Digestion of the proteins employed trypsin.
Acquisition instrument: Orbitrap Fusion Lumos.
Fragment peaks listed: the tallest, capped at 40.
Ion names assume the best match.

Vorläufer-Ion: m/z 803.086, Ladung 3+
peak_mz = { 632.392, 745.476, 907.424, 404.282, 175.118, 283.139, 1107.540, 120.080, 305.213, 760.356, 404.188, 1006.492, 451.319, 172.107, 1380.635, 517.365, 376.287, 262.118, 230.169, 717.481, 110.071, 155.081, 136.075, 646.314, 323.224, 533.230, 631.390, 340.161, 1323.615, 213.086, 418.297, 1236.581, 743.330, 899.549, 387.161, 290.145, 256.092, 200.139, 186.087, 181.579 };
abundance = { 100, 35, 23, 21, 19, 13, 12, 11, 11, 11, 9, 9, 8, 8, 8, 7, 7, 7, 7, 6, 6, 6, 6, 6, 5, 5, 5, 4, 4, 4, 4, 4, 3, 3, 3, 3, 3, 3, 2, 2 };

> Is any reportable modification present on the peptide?
Yes, the peptide has a TMTpro tag on the N-terminus.

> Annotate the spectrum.
y1 +R	175.118
y2 +D	290.145
y3 +N	404.188
y4 +E	533.230
y5 +I	646.314
y6 +N	760.356
y7 +F	907.424
y8 +V	1006.492
y9 +T	1107.540
y10 +E	1236.581
y11 +S	1323.615
y12 +G	1380.635
b1 +[+304.2071]-V	404.282
b2 +L	517.365
b3 +D	632.392
b4 +I	745.476
b6 +PG	899.549
y3-NH3	387.161
y6-NH3	743.330
a1	376.287
a4	717.481
internal-PG	155.081
internal-GQ	186.087
internal-FN	262.118
internal-PGQ	283.139
internal-PGQG	340.161
Imm-F	120.080
whole tag	305.213

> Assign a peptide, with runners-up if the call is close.
[+304.2071]-VLDIPGQGSETVFNIENDR
Assignment confidence: confident, 99%
Runners-up: -

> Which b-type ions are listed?
b1, b2, b3, b4 and b6.

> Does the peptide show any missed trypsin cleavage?
No missed sites.